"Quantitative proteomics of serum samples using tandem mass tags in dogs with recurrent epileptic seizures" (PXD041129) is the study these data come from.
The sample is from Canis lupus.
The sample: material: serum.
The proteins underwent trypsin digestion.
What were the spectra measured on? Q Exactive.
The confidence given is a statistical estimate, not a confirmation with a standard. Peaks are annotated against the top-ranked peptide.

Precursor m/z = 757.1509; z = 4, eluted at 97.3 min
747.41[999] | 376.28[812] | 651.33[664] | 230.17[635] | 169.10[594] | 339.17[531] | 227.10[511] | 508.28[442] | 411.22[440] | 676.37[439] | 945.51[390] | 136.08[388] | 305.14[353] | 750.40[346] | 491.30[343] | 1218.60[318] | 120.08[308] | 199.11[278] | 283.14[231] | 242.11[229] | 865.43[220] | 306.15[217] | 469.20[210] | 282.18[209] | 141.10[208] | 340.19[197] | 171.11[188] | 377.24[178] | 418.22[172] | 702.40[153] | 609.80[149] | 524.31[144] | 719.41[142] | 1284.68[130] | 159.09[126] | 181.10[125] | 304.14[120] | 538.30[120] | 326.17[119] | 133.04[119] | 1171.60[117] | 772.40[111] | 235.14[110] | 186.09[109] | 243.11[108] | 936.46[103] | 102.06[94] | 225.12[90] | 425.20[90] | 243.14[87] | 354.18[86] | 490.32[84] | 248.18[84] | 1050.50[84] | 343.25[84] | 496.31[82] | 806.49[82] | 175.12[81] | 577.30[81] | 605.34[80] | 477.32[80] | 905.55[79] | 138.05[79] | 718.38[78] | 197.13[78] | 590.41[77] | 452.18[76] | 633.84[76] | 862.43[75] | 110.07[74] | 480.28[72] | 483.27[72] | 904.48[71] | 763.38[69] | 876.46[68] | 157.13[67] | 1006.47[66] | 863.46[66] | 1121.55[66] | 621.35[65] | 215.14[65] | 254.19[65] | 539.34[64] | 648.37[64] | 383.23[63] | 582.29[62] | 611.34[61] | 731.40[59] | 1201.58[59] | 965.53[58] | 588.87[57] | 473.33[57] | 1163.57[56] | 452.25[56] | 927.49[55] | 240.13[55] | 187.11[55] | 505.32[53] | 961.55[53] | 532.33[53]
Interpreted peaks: 376.28 y_1 +K(tmt); 491.30 y_2 +D; 651.33 y_3 +C(cam); 326.17 y_3^2; 750.40 y_4 +V; 865.43 y_5 +D; 936.46 y_6 +A; 1050.50 y_7 +N; 1121.55 y_8 +A; 1218.60 y_9 +P; 609.80 y_9^2; 377.24 b_1 +(tmt)-F; 508.28 b_2 +M; 676.37 b_4 +PA; 747.41 b_5 +A; 945.51 b_7 +PT; 1171.60 b_9 +PE; 1284.68 b_10 +L; 1201.58 y_9-17; 927.49 b_7-18; 480.28 a_2; 648.37 a_4; 719.41 a_5; 240.13 internal PAA; 282.18 internal LPA; 283.14 internal PAN; 354.18 internal PANA; 411.22 internal ELPA; 425.20 internal PTPE; 469.20 internal PANAD; 524.31 internal PAIEL; 102.06 immonium E; 120.08 immonium F; 133.04 immonium C(cam); 230.17 intact tag
Peptide: (tmt)-FMPAAPTPELPAIELPANADVC(cam)DK(tmt)
Certainty: 0.99
Calculated mass: 3024.5706 Da; Precursor error: +1.3 ppm; Intensity explained: 53%; Bonds covered: 16 of 23; Taxon: Canis lupus; Cleavage: one end was not made by the enzyme; Order not shown by the fragments: P3-A4, P6-T7, P8-E9, P11-L15